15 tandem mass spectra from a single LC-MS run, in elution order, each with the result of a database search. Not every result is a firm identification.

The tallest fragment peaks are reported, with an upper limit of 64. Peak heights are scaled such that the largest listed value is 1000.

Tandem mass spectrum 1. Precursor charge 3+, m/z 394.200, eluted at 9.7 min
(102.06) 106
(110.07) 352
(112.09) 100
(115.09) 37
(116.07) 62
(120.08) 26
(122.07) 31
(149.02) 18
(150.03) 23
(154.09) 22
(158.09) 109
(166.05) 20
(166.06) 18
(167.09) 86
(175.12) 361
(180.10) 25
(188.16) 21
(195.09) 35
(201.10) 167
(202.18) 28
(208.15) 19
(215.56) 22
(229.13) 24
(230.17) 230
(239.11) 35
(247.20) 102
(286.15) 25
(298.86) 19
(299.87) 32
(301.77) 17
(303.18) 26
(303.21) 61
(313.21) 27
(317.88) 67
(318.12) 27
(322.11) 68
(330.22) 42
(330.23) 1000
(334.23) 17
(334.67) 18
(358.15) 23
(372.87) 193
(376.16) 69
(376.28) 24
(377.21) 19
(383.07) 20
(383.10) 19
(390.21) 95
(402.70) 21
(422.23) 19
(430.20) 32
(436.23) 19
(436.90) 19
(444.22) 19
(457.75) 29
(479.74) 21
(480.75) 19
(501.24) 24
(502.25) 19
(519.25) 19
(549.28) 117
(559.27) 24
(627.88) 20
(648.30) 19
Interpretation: no reliable match

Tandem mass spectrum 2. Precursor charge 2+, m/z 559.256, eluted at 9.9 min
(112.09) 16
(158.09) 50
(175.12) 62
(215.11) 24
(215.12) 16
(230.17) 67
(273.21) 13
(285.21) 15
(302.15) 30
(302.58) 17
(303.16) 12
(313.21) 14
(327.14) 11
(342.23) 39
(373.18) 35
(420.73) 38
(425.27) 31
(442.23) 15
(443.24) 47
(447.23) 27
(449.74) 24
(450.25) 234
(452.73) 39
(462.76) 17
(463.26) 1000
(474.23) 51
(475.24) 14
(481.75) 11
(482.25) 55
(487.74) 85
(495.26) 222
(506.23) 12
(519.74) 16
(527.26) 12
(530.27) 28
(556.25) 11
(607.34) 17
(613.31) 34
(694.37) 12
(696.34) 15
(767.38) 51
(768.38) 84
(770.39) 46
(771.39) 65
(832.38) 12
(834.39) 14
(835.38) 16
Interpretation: no reliable match

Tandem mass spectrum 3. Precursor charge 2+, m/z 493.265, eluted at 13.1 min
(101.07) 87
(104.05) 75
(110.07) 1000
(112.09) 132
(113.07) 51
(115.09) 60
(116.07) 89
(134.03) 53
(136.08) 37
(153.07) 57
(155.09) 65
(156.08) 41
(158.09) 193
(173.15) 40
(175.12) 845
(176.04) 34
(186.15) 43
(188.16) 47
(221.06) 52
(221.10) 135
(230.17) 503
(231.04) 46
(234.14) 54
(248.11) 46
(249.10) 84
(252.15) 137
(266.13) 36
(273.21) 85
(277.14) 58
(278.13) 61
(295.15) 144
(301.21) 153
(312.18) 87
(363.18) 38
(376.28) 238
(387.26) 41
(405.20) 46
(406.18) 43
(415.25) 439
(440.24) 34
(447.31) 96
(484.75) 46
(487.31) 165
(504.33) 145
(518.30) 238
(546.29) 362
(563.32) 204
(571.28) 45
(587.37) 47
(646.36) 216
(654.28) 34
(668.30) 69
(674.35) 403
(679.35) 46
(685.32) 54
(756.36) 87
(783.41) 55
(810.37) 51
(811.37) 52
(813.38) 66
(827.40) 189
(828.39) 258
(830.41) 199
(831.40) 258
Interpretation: unknown

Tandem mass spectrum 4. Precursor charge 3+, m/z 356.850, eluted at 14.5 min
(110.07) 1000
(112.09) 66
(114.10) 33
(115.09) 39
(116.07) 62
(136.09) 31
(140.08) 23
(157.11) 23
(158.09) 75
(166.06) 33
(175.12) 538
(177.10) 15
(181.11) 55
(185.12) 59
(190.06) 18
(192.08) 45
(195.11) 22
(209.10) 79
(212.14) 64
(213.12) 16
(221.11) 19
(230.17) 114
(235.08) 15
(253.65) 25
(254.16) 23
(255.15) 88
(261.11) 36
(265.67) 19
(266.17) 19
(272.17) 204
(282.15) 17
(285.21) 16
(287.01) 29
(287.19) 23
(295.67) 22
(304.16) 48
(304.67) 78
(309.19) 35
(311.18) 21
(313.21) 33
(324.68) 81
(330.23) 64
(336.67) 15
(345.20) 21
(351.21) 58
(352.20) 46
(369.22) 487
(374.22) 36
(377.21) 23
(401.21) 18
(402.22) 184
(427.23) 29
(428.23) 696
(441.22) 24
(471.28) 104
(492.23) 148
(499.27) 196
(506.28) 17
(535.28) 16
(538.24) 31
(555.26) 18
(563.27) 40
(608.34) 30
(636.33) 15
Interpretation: none found

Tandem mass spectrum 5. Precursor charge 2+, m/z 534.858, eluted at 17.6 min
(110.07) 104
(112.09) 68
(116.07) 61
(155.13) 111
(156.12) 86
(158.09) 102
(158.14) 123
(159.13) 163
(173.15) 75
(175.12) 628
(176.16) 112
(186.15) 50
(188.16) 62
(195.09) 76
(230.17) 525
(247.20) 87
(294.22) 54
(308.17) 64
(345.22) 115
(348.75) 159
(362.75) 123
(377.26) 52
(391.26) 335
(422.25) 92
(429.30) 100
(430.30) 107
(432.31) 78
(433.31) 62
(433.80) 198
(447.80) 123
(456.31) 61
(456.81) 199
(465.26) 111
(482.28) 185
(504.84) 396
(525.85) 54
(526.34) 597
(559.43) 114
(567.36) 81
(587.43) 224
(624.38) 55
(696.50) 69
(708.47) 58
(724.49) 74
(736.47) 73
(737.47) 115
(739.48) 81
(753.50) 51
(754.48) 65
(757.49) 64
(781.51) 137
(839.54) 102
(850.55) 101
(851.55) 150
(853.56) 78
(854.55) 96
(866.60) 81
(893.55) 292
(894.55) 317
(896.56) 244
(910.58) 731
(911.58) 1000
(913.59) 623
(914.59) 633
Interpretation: none found

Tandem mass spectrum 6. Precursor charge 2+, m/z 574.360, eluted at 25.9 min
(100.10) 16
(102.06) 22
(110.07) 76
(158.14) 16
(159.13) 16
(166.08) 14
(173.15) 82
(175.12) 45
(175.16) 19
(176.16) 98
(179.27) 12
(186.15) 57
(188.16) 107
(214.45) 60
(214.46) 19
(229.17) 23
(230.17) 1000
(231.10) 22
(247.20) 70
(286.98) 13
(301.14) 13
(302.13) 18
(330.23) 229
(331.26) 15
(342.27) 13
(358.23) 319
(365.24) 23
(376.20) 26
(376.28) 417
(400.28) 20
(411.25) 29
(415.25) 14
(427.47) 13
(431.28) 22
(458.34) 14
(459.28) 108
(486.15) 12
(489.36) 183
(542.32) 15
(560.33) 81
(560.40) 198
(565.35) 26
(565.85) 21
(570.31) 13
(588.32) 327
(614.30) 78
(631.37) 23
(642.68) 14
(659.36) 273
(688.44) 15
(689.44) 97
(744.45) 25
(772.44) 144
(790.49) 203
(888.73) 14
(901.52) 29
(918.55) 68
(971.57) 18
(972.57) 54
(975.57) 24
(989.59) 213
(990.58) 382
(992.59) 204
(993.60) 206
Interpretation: unidentified

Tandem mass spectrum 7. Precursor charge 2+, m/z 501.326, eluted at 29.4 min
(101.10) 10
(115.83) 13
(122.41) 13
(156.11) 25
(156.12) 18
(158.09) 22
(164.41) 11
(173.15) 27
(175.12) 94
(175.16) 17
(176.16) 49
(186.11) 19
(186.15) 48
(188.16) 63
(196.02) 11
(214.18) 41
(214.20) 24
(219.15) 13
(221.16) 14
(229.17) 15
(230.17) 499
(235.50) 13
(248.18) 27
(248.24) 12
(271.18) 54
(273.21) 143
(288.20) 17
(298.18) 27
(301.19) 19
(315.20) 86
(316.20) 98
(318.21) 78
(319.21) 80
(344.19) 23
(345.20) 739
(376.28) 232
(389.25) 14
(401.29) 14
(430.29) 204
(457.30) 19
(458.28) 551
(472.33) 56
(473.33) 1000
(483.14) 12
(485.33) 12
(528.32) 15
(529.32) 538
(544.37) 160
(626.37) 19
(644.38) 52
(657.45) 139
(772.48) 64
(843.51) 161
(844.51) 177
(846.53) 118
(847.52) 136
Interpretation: not identified

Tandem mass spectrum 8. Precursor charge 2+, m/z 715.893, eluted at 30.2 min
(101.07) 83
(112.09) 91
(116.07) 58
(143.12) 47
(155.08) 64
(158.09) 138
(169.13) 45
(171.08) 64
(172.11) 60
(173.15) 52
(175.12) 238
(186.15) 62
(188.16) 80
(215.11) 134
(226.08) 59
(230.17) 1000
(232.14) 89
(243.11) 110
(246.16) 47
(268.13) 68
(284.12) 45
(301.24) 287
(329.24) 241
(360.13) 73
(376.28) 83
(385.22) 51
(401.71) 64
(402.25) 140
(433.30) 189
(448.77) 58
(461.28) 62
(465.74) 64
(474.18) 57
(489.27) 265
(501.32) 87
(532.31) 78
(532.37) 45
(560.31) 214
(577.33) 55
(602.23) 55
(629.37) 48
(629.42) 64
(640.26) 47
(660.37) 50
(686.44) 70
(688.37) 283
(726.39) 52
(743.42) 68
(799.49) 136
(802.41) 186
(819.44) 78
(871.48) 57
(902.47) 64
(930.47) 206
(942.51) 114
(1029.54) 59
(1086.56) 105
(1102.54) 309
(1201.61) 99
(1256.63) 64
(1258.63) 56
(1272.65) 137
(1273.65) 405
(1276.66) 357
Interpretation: (+229.16)-VC(+57.02)AQNQVGIGR (prob. 90%)
Modifications: a TMT 6/10/11-plex tag on the N-terminus and carbamidomethylation on C2; Cleavages seen: 10 of 10
Peak annotations: 230.17 whole tag; 1102.54 y10; 301.24 a1; 688.37 b4; 489.27 b2; 329.24 b1; 175.12 y1; 560.31 b3; 930.47 b6; 802.41 b5; 402.25 y4; 158.09 y1-NH3; 215.11 y2-NH3; 942.51 y9; 243.11 int. QN; 1086.56 b8; 112.09 Imm-R-NH3; 232.14 y2; 501.32 y5; 101.07 Imm-Q; 532.31 a3; 360.13 int. C(+57.02)AQ; 743.42 y7; 902.47 a6; 461.28 a2; 1029.54 b7; 474.18 int. C(+57.02)AQN; 871.48 y8; 726.39 y7-NH3; 385.22 y4-NH3; 660.37 a4; 629.37 y6

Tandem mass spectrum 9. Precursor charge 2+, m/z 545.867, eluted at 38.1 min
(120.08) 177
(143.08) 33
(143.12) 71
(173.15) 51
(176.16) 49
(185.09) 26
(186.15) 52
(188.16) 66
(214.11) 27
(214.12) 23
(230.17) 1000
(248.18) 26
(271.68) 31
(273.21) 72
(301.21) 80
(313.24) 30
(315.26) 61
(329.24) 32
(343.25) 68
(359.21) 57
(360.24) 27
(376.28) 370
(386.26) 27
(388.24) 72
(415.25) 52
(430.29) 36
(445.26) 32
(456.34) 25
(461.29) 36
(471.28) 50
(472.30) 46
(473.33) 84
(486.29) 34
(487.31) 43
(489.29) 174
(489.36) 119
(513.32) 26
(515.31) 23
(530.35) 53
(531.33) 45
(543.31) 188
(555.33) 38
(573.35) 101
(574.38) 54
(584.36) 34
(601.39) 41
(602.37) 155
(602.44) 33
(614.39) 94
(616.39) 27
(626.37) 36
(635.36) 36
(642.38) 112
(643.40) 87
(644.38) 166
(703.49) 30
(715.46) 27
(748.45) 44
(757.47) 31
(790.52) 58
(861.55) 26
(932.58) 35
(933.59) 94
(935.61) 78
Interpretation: unidentified

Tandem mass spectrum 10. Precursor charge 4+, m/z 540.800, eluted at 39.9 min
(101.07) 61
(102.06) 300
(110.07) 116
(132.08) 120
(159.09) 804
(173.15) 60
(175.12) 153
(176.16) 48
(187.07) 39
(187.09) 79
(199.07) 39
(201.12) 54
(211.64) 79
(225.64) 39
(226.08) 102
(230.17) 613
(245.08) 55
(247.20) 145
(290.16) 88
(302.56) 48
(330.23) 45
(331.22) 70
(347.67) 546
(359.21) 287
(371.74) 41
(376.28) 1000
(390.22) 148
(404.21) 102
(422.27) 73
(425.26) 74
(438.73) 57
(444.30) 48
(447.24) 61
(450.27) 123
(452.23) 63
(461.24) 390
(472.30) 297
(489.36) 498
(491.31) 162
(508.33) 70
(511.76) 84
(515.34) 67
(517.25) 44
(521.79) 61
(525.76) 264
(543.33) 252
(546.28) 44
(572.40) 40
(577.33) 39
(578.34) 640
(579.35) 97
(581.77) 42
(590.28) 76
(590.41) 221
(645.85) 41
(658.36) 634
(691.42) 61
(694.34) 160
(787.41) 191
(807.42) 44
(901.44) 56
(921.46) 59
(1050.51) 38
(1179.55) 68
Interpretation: none found

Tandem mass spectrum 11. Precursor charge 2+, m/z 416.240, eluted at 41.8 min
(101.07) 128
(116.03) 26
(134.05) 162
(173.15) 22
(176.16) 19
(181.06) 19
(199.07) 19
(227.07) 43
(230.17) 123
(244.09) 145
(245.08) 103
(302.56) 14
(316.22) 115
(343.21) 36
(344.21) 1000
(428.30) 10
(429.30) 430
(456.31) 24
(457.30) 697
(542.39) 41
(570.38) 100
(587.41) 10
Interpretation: unknown

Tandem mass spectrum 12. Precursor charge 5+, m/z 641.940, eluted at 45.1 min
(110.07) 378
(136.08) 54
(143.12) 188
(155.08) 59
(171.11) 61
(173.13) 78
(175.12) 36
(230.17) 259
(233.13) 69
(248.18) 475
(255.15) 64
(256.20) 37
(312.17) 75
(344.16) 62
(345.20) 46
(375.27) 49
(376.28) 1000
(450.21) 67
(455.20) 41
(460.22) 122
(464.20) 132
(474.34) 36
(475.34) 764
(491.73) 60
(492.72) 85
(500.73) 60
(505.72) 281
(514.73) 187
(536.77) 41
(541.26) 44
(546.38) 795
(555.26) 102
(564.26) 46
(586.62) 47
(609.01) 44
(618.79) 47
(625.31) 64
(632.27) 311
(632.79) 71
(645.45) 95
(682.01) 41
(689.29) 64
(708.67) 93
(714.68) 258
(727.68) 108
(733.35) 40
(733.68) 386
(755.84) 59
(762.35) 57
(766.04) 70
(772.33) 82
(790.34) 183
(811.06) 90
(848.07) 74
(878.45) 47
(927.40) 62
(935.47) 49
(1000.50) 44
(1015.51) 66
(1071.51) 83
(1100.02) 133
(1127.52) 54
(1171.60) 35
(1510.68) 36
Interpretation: unidentified

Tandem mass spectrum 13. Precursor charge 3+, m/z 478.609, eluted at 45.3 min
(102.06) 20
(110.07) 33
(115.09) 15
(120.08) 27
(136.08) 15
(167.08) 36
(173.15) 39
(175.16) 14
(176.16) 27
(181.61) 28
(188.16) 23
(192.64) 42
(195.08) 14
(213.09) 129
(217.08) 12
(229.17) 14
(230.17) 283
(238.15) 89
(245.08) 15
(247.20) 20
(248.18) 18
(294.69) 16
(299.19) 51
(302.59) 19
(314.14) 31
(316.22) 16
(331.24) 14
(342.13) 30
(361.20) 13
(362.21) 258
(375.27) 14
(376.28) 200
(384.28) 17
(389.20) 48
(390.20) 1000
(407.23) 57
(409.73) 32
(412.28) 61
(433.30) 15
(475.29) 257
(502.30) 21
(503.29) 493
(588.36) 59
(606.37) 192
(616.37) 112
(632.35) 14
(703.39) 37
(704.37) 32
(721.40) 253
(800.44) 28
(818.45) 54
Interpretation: not identified

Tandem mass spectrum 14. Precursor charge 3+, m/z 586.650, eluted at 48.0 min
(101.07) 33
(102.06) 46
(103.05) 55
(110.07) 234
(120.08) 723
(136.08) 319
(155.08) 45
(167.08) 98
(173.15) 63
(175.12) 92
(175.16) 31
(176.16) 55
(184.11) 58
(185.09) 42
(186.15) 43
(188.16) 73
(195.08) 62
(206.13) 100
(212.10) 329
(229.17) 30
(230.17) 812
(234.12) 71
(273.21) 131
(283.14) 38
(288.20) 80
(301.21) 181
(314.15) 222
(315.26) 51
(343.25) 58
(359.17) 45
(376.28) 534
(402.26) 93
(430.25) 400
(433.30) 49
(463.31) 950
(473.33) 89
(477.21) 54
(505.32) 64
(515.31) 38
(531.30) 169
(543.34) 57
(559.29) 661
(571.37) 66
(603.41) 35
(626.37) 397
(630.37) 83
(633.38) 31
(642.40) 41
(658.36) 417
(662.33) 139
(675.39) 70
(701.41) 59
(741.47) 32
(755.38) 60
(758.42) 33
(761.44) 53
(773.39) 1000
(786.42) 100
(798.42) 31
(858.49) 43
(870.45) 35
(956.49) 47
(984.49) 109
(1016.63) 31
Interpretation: none found

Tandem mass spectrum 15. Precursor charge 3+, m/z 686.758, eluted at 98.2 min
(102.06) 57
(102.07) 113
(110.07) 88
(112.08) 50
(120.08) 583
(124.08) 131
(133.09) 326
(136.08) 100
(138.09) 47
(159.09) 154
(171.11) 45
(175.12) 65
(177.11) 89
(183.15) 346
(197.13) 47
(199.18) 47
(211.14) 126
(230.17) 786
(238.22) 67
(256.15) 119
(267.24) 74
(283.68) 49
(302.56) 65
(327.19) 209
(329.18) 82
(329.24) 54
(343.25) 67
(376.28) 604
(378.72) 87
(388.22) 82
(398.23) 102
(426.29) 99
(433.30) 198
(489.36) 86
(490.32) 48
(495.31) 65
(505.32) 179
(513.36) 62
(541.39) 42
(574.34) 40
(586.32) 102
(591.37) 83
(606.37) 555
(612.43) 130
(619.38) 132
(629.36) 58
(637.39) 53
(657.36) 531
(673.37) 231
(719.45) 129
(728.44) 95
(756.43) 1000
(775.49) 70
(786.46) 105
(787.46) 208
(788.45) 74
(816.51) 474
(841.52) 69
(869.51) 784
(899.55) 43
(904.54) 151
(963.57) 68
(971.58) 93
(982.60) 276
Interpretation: not identified

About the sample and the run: The material is from Mus musculus. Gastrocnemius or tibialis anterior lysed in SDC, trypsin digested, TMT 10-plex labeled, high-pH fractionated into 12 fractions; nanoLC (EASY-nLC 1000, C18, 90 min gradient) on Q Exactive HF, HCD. The sample: material: skeletal muscle. Protease used: trypsin. What were the spectra measured on? Q Exactive HF.